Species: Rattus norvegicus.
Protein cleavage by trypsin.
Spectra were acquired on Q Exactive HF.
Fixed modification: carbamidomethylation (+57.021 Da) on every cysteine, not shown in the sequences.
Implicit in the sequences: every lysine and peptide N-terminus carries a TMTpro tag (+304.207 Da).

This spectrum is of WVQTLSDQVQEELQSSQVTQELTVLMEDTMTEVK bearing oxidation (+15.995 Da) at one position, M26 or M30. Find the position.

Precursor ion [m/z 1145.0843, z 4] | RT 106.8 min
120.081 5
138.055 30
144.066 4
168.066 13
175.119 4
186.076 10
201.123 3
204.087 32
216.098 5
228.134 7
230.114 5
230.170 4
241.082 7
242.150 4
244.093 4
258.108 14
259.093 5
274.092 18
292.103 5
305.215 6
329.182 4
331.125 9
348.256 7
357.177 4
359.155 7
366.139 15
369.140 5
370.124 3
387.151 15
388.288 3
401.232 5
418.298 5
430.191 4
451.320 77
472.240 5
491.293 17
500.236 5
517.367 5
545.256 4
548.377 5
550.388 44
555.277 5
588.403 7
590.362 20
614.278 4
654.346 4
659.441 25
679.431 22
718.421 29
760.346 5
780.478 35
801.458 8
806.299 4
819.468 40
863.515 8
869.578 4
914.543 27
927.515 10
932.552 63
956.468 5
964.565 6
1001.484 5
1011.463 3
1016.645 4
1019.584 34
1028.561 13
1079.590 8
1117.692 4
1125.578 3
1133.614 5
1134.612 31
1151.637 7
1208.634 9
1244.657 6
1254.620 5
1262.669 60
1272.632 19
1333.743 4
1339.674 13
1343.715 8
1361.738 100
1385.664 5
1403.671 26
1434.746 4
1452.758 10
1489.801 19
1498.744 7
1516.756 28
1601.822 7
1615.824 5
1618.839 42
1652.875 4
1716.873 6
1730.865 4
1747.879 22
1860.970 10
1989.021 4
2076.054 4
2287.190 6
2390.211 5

Placement on M30 fits y5 at 927.515, y6 at 1028.561 and y8 at 1272.632; placement on M26 does not. With the modification at M30, the peptide reads WVQTLSDQVQEELQSSQVTQELTVLMEDTM(+15.99)TEVK.

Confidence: 0.99
Fragment assignments: b9 (1361.738), y1 (451.320), b5 (932.552), b8 (1262.669), y2 (550.388), b11 (1618.839), b4 (819.468), y4 (780.478), b6 (1019.584), b7 (1134.612), b3 (718.421), y10 (1516.756), b5-H2O (914.543), y9 (1403.671), y3 (679.431), b12 (1747.879), b2 (590.362), y8 (1272.632), b10 (1489.801), b1 (491.293), int. QEE (387.151), int. QE (258.108), y9-CH4SO (1339.674), y6 (1028.561), b13 (1860.970), y10-CH4SO (1452.758), y5 (927.515), int. SDQ (331.125), y8-CH4SO (1208.634), b4-H2O (801.458), y7-CH4SO (1079.590), y5-CH4SO (863.515), y10-H2O (1498.744), int. VQ (228.134), b11-NH3 (1601.822), int. EE-H2O (241.082), int. TQE (359.155), b8-H2O (1244.657), whole tag (305.215), y17 (2287.190), y6-CH4SO (964.565), y12 (1716.873), int. TQEL (472.240), int. QT (230.114), b18 (2390.211), int. QS (216.098), y9-H2O (1385.664), y11 (1615.824), y8-H2O (1254.620), int. QEE-H2O (369.140), int. EE (259.093), int. QEEL (500.236), int. DQ (244.093), int. SDQV (430.191), b14 (1989.021), b12-NH3 (1730.865), b15 (2076.054), int. LQ (242.150), int. VQE (357.177), int. VQT (329.182), a9 (1333.743), y12-CH4SO (1652.875), int. LS (201.123), y7-H2O (1125.578)